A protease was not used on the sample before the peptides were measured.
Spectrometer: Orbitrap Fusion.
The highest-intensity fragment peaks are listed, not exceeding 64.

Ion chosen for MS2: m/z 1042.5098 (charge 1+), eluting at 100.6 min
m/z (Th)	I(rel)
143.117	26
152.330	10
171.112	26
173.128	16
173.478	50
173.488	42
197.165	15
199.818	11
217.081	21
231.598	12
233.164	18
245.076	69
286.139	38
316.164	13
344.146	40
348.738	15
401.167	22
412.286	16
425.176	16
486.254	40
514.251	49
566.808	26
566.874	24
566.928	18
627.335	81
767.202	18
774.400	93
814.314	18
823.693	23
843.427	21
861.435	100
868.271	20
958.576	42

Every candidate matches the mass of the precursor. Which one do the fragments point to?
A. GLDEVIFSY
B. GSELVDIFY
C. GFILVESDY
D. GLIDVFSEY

The peptide is GLDEVIFSY (A). Matched b and y ions: 6 for A, 2 for B, 1 for C and 2 for D.

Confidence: very high
Fragment annotation:
- b2, 171.112
- b3, 286.139
- b5, 514.251
- b6, 627.335
- b7, 774.400
- b8, 861.435
- b8-H2O, 843.427
- a2, 143.117
- a5, 486.254
- internal-DE-CO, 217.081
- internal-DE, 245.076
- internal-DEV, 344.146